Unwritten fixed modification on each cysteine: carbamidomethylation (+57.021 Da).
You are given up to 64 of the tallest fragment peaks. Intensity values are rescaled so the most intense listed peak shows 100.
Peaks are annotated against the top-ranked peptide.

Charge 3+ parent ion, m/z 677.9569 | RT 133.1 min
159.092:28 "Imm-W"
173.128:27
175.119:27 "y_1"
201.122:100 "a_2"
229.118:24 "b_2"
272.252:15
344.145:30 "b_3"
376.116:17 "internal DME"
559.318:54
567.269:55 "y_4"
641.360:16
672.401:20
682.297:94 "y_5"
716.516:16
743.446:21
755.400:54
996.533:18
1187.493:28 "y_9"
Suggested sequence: DLDMEIQGDFWDMNFR
Certainty: highly likely
Modified residues: none; Monoisotopic mass: 2030.8502 Da; Precursor mass error: -0.7 ppm; Matched intensity: 62%; Cleavages seen: 6 of 15; Source protein: LURP-one-related family protein (SMU_649, Q8DV58); Position in protein: 92-107; Taxon: Streptococcus mutans; Order taken from the database: D1-L2, M4-Q7, G8-W11, M13-F15

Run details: Species of origin: Streptococcus mutans serotype C. Experimental condition: material: cytoplasmic membrane; medium: Terleckyj defined medium; genotype: sfp deletion. Digested with trypsin. MS/MS acquired on Q Exactive HF.